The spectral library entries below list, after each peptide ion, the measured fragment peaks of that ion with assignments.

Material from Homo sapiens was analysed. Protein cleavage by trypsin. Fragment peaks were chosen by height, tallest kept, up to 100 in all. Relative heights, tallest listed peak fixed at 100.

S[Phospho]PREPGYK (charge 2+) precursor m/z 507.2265
447.243	1	?
449.234	2	?
449.735	3	?
452.218	2	?
452.228	4	b4-H3PO4
458.253	1	?
464.251	6	y4
467.738	1	?
537.274	3	?
550.202	3	b4
578.304	2	?
594.298	1	?
606.300	8	b6-H3PO4
672.355	1	?
700.345	2	int. PREPGY
701.357	1	?
704.279	2	b6
716.336	2	?
741.365	5	?
752.341	1	?
769.360	13	b7-H3PO4
770.394	1	?
786.397	3	?
787.373	5	?
846.448	21	y7
849.328	1	b7-H2O
867.332	2	?
898.462	3	?
915.470	100	?
916.504	4	?
995.395	2	?
995.432	3	?
1013.460	6	?
Confidence: 99%

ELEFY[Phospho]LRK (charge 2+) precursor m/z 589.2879
180.464	1	?
214.925	2	?
243.136	4	b2
303.217	3	y2
354.167	3	b3-H2O
372.179	5	b3
375.784	3	?
399.309	5	?
400.185	4	?
403.705	7	y5^2
404.202	13	?
407.552	1	?
426.320	5	?
459.233	5	?
468.218	5	y6^2
468.231	2	?
501.233	6	b4-H2O
502.142	11	int. EFY[Phospho]-H2O
513.222	3	int. Y[Phospho]LR
520.147	3	int. EFY[Phospho]
524.768	14	y7^2
530.257	3	?
531.222	6	?
540.299	11	prec-H3PO4^2
546.240	2	?
562.362	4	?
573.525	2	?
581.530	2	?
584.546	1	?
585.367	7	?
587.227	5	?
592.262	2	?
610.064	1	?
642.301	3	y4-NH3
642.316	5	?
659.326	23	y4
659.346	12	?
660.367	4	?
661.687	4	?
700.660	1	?
715.723	2	?
771.329	2	?
772.377	3	?
788.382	3	?
789.371	6	y5-NH3
806.399	90	y5
806.434	4	?
807.327	4	?
807.349	2	?
819.443	3	?
855.476	4	?
870.398	3	?
899.424	8	?
900.398	2	?
917.425	41	y6-H2O
918.441	3	?
919.434	7	?
935.441	60	y6
935.524	4	?
937.491	2	?
938.280	2	?
991.007	1	?
1013.439	2	b7-H2O
1014.470	1	?
1031.710	3	?
1049.459	7	?
1065.587	3	?
1159.558	100	?
1177.564	88	prec
Confidence: 99%

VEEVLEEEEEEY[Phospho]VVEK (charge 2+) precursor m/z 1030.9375
276.173	2	?
358.165	3	b3
359.164	2	?
431.996	3	?
440.231	1	?
449.274	3	?
457.232	3	b4
461.237	2	?
471.246	3	?
477.268	7	?
497.299	2	?
542.322	2	?
571.318	3	?
600.296	1	?
642.146	1	?
683.330	2	?
689.350	4	?
705.304	2	?
719.320	2	?
727.321	2	?
729.325	2	?
730.325	2	?
733.370	2	?
761.328	2	?
792.804	2	?
803.412	2	?
828.402	3	b7
830.346	2	?
846.359	2	y6
885.419	2	?
899.376	2	?
916.892	7	y14^2
927.406	2	?
928.350	1	?
938.371	3	?
947.433	1	?
957.424	2	b8
972.948	2	?
973.388	2	?
973.438	3	?
974.374	2	?
976.403	2	?
979.061	1	?
981.936	1	?
982.410	2	?
1015.367	1	?
1022.447	3	prec-NH3^2
1022.935	7	?
1032.903	1	?
1034.077	1	?
1034.445	1	?
1037.760	1	?
1046.490	1	?
1086.466	2	b9
1104.448	4	y8
1233.485	1	y9
1234.557	2	?
1327.541	1	?
1344.524	1	y10-H2O
1363.481	1	?
1363.540	2	?
1373.504	2	?
1466.629	1	?
1474.576	1	y11-NH3
1491.585	4	y11
1494.586	1	?
1587.605	1	b12
2060.875	100	?
Confidence: 90%